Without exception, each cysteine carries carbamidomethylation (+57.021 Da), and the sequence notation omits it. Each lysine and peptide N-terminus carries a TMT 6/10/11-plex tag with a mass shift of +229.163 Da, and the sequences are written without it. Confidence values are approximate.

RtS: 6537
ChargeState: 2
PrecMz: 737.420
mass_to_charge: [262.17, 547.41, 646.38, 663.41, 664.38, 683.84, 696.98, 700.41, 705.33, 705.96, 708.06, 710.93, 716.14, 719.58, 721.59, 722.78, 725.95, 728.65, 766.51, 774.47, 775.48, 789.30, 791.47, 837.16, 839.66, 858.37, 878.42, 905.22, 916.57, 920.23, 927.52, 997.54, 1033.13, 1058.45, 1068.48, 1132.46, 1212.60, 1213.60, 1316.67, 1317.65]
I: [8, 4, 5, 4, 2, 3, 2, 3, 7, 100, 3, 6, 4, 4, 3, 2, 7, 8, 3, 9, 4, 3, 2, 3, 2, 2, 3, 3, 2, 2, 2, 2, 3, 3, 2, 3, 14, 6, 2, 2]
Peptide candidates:
- SVMVQPLLDSR 0.99
Bonds covered: 5 of 10; Source protein: Protein sprouty homolog 4 (SPRY4, Q9C004); Organism: Homo sapiens; Peptide ends: one end was not made by the enzyme; Residues the ladder does not order: S1-V2, P6-D9, S10-R11
Matched peaks: y2 = 262.17; b3 = 547.41; b4 = 646.38; y6 = 700.41; p-18^2 = 728.65; b5 = 774.47; b5+i = 775.48; y8 = 927.52; y9 = 1058.45; b9 = 1212.60; b9+i = 1213.60

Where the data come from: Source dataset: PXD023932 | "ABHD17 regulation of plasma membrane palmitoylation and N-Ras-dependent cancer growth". Sample: Homo sapiens. The proteins had been digested by trypsin. Dissociation method: CID. Fragment masses are of low resolution, good to about 0.5 m/z.